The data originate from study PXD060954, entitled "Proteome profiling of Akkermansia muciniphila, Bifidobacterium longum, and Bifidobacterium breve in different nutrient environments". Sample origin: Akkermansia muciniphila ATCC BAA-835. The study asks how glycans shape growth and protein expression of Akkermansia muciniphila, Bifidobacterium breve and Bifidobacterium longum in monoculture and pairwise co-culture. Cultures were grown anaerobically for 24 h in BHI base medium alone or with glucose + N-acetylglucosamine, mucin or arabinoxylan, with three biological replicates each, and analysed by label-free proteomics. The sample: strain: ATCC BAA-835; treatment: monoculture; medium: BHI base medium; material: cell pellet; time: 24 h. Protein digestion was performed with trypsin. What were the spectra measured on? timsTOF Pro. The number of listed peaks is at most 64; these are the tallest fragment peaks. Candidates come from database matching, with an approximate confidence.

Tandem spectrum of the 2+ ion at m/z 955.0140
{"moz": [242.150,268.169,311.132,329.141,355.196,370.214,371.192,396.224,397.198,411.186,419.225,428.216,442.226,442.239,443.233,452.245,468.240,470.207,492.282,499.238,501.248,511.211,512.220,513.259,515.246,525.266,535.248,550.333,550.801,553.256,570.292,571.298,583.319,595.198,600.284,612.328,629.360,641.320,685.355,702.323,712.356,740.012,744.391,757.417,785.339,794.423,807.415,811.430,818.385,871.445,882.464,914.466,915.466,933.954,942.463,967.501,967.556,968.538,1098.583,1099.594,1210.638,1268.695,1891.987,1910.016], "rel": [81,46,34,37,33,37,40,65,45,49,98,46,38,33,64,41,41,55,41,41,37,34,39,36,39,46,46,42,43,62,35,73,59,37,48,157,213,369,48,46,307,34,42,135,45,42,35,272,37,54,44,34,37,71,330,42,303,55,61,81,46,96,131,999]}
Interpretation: LQEAGAAAVMPLGAPIGTNK (high)
PTMs: none; Elemental formula: C83H141N23O26S; Theoretical neutral mass: 1908.0139 Da; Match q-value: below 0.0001; Taxon: Akkermansia muciniphila; Observed mass: 1908.013 Da
Fragment annotation: 242.150 is b2; 371.192 is b3; 419.225 is y4; 442.226 is b4; 553.256 is b6-NH3; 570.292 is b6; 612.328 is y6-NH3; 629.360 is y6; 641.320 is b7; 712.356 is b8; 757.417 is y8; 811.430 is b9; 942.463 is b10; 967.556 is y10; 1098.583 is y11; 1099.594 is y11+i; 1268.695 is y13